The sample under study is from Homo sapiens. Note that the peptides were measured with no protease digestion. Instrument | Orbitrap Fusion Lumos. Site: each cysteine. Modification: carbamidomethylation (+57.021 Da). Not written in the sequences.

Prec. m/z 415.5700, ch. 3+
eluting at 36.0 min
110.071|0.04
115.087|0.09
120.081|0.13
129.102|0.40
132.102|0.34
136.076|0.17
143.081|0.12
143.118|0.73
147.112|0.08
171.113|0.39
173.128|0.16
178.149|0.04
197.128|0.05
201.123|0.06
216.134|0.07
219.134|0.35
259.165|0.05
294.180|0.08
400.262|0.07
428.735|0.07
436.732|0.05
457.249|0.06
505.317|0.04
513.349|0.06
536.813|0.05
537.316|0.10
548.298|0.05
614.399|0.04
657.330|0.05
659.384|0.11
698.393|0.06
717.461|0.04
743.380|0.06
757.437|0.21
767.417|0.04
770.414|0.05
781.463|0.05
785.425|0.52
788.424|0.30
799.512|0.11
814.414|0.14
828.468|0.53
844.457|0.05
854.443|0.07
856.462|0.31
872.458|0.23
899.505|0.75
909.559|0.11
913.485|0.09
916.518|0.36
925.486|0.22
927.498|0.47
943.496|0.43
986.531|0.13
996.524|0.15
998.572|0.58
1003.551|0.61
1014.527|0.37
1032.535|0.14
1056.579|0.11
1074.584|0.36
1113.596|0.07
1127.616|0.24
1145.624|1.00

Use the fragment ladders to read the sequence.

Precursor (3+) at m/z 415.5700: neutral mass 1243.688 Da.

y ladder (C-terminus first), start = water + proton (19.018):
y1 132.102: +113.084 = L/I
y2 219.134: +87.032 = S
y(n) 659.384: +440.250 = residues not identified by this step
y(n) 788.424: +129.040 = E
y(n) 916.518: +128.094 = K
y(n) 1003.551: +87.033 = S
y(n) 1074.584: +71.033 = A
y(n) 1145.624: +71.040 = A
From the last y ion up to MH+: 99.07 = V

We read the b series from the N-terminus, starting from a proton (1.007):
b2 171.113: +170.106 = possibly A + V, or G + L/I
b(n) 856.462: +685.349 = residues not identified by this step
b(n) 913.485: +57.023 = G
b(n) 1113.596: +200.111 = possibly L/I + S, or T + V
Remaining mass between the last b ion and MH+ - H2O: 113.09 = L/I

Joining the ladders at b 856.462 and y 659.384: 270.14 = possibly N + R
Joining the ladders at b 913.485 and y 219.134: 113.08 = L/I

These steps get as far as VAASKE(270.14 Da)GLSL, leaving the gaps open. L = Leu or Ile.

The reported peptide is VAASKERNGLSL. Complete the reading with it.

270.14 Da is RN, whose residues add up to 270.144.
Total: 1243.688 Da calculated, 1243.688 Da from the precursor.

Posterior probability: 99%
Labelled peaks: int. AA-CO 115.087 | y1 132.102 | int. AA 143.081 | a2 143.118 | b2 171.113 | y2-H2O 201.123 | int. SK 216.134 | y2 219.134 | b8 2+ 428.735 | b9 2+ 457.249 | b11-H2O 2+ 548.298 | y6 659.384 | y7-H2O 770.414 | y7 788.424 | a8 828.468 | b8 856.462 | b9 913.485 | y8 916.518 | y9-NH3 986.531 | y9 1003.551 | y10-H2O 1056.579 | y10 1074.584 | b11 1113.596 | y11-H2O 1127.616 | y11 1145.624